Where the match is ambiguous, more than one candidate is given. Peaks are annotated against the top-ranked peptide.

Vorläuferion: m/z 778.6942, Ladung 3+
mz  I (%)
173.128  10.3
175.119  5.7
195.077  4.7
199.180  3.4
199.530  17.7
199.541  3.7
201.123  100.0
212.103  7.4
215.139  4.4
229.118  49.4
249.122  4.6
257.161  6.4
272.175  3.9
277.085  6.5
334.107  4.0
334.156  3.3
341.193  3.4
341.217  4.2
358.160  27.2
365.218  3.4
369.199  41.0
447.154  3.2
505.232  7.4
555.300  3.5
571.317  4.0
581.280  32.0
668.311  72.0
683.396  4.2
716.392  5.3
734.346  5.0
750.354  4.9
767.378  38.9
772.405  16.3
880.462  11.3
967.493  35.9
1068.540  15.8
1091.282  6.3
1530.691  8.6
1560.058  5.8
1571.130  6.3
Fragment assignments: 175.119 is y_1 +R, 369.199 is y_3 +HG, 581.280 is y_5 +PD, 668.311 is y_6 +S, 767.378 is y_7 +V, 880.462 is y_8 +L, 967.493 is y_9 +S, 1068.540 is y_10 +T, 1530.691 is y_14, 229.118 is b_2 +DI, 358.160 is b_3 +E, 505.232 is b_4 +F, 750.354 is y_7-NH3, 201.123 is a_2, 277.085 is internal-EM[+15.9949], 334.107 is internal-GEM[+15.9949], 334.156 is internal-FW
Peptide candidates:
1) DIEFWLGEM[+15.9949]ETSLVSPDHGR, almost certain, 99%
Modified residues: oxidation on M9; Elemental formula: C102H152N26O35S; Precursor error: -1.1 ppm; Explained intensity: 77%; Bonds covered: 12 of 19; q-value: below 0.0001; From protein: Spectrin alpha chain (A0A5K4F8H0); Location: 1615-1634; Taxon: Schistosoma mansoni; Observed mass: 2333.061 Da; Residues the ladder does not order: D1-I2, W5-L6, G7-E10, P16-D17, H18-G19

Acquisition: The material is from Schistosoma mansoni. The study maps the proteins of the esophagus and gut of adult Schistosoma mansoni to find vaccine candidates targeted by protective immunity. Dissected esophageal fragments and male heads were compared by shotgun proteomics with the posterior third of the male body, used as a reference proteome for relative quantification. Experimental condition: material: esophageal fragment; time: adult, 45 days after mouse infection. Digestion: trypsin.